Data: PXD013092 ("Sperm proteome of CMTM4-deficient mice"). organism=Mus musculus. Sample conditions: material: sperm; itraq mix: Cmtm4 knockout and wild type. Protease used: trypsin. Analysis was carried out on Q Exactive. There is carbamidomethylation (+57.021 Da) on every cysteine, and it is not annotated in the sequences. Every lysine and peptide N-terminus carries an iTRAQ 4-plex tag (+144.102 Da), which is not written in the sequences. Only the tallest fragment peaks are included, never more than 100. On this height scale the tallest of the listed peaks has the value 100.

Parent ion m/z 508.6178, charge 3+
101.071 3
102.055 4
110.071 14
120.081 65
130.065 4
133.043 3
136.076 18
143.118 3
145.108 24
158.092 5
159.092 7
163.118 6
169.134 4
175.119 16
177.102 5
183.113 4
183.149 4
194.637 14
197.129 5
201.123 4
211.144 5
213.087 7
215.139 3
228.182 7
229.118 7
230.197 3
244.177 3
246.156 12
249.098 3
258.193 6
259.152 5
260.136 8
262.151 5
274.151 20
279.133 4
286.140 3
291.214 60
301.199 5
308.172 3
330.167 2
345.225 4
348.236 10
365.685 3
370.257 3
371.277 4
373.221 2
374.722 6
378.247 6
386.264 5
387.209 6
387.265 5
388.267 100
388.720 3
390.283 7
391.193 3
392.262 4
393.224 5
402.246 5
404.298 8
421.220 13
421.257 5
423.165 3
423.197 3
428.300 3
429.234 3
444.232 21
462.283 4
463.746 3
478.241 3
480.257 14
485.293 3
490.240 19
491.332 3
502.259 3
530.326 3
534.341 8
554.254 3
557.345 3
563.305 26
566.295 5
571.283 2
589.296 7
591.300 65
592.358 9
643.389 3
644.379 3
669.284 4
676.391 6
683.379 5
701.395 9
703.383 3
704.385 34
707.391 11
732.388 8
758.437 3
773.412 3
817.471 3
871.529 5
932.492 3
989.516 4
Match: NQGFILDGFPK - 99%
Mods: only the fixed ones
Precursor mass error: -4.7 ppm
Backbone bonds with an ion: 10 of 10
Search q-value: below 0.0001
Neutral mass: 1522.832 Da
Order not shown by the fragments: none
Fragment matches: immonium Q at 101.071, immonium F at 120.081, whole tag at 145.108, y2^2+ at 194.637, LD-CO internal at 201.123, LD internal at 229.118, b1 at 259.152, LDG internal at 286.140, y1 at 291.214, y2-H2O at 370.257, b2 at 387.209, y2 at 388.267, b3 at 444.232, a4 at 563.305, b4 at 591.300, y4 at 592.358, a5 at 676.391, b5 at 704.385, y5 at 707.391, b6 at 817.471, b7 at 932.492, b8 at 989.516